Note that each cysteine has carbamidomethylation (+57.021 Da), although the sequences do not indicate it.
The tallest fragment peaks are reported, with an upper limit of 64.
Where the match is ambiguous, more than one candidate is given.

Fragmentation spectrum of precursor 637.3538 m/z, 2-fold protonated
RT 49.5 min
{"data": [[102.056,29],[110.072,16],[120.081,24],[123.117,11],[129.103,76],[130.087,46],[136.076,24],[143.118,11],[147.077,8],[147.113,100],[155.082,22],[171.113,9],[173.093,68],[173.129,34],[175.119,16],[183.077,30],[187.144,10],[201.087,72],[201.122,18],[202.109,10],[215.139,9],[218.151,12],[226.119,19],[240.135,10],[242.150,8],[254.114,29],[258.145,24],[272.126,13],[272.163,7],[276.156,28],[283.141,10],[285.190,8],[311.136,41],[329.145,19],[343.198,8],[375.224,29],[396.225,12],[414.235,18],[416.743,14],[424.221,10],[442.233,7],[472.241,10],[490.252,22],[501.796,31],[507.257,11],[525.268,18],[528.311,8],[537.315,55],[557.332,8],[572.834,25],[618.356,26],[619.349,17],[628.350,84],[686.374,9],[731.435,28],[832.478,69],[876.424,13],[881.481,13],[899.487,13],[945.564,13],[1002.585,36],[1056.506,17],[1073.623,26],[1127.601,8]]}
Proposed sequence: EAAGLTLKDVEK (prob. 0.99)
Elemental formula: C55H96N14O20
Theoretical neutral mass: 1272.6925 Da
Mass error: +0.4 ppm
Intensity explained: 77%
Backbone bonds with an ion: 10 of 11
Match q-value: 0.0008
Peptide ends: one end was not made by the enzyme
Stretches of unproven order: L7-K8
Peaks accounted for:
| m/z | ion |
|---|---|
| 147.11 | y1 +K |
| 276.16 | y2 +E |
| 375.22 | y3 +V |
| 490.25 | y4 +D |
| 731.44 | y6 +LK |
| 832.48 | y7 +T |
| 416.74 | y7 2+ |
| 945.56 | y8 +L |
| 1002.59 | y9 +G |
| 501.80 | y9 2+ |
| 1073.62 | y10 +A |
| 537.32 | y10 2+ |
| 572.83 | y11 2+ +A |
| 201.09 | b2 +EA |
| 272.13 | b3 +A |
| 329.15 | b4 +G |
| 442.23 | b5 +L |
| 899.49 | b9 |
| 1127.60 | b11 +VE |
| 129.10 | y1-H2O |
| 130.09 | y1-NH3 |
| 258.15 | y2-H2O |
| 472.24 | y4-H2O |
| 528.31 | y10-H2O 2+ |
| 183.08 | b2-H2O |
| 254.11 | b3-H2O |
| 311.14 | b4-H2O |
| 424.22 | b5-H2O |
| 525.27 | b6-H2O |
| 881.48 | b9-H2O |
| 102.06 | a1 |
| 173.09 | a2 |
| 414.24 | a5 |
| 628.35 | precursor-H2O 2+ |
| 143.12 | internal-GL-CO |
| 171.11 | internal-GL |
| 187.14 | internal-LT-CO |
| 215.14 | internal-LT |
| 242.15 | internal-AGL |
| 272.16 | internal-GLT |
| 343.20 | internal-KDV |

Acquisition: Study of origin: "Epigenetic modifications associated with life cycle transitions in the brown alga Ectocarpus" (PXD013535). Species: Ectocarpus siliculosus. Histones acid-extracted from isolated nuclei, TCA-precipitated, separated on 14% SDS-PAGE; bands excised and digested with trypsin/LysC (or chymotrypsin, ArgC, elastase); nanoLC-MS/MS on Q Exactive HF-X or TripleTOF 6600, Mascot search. Conditions of this sample: strain: Ec32; material: histones from isolated nuclei; extract: acid-extracted histones, SDS-PAGE gel band, protease digest. The protein sample was treated with trypsin for digestion. Acquisition: HCD on Q Exactive HF-X.